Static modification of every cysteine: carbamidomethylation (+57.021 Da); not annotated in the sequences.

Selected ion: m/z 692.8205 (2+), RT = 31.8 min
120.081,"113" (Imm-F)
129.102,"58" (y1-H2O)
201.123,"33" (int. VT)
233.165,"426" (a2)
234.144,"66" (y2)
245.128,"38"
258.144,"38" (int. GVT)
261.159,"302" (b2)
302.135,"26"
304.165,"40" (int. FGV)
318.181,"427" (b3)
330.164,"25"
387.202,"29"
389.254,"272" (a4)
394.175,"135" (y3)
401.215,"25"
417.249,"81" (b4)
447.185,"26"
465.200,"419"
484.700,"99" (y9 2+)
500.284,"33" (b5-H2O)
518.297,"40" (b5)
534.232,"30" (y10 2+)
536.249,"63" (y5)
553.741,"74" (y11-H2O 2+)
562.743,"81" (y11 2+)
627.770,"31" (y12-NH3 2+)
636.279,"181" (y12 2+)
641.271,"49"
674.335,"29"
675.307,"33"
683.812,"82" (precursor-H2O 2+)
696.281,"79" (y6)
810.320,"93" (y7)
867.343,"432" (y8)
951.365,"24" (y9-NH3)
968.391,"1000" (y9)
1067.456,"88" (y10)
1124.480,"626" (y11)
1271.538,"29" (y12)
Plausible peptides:
1. LFGVTGNCAACSK - 99%
Mods: only the fixed ones
Calculated mass: 1383.6275 Da
Matched intensity: 88%
Backbone bonds with an ion: 10 of 12
Measured neutral mass: 1383.626 Da
Order not fixed by the main ion series: S12-K13

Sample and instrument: Fragmentation was done with HCD. The sample consists of synthetic peptides.